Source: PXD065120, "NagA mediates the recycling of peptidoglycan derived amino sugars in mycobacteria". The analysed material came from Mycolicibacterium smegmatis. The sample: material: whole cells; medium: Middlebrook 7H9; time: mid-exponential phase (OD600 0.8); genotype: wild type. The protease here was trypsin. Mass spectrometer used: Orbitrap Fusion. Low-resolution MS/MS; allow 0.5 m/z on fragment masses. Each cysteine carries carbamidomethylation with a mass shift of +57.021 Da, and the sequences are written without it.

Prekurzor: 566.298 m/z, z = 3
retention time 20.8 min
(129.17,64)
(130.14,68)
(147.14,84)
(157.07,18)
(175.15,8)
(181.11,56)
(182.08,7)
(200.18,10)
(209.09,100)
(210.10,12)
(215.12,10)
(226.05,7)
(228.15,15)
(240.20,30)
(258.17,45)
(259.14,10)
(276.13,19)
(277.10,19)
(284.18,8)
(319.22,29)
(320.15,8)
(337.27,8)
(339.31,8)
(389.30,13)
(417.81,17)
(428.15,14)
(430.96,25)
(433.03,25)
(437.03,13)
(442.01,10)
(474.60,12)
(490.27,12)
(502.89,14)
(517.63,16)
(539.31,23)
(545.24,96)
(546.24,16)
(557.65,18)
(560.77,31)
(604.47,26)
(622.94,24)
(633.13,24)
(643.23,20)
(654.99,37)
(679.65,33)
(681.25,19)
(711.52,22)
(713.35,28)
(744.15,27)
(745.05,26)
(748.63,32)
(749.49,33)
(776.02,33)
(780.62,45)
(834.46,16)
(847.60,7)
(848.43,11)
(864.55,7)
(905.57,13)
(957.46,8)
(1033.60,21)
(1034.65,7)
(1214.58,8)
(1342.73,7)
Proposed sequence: HAQKNERPM(ox)VTLEK (99%)
Chemical formula: C71H121N23O23S; Calculated monoisotopic mass: 1695.8726 Da; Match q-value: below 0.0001; Protein's organism: Mycolicibacterium smegmatis; Precursor neutral mass: 1695.872 Da; Order not shown by the fragments: K4-R7, P8-V10
Fragment ions:
y1-H2O	129.17
y1	147.14
a2	181.11
b2	209.09
y2-H2O	258.17
y2	276.13
b3-H2O	319.22
b3	337.27
y3	389.30
b7^2	433.03
y4	490.27
b10^2	604.47
b11^2	654.99
y11^2	681.25
b12^2	711.52
b13^2	776.02
y13^2	780.62
b7-NH3	847.60
b7	864.55
y11-H2O	1342.73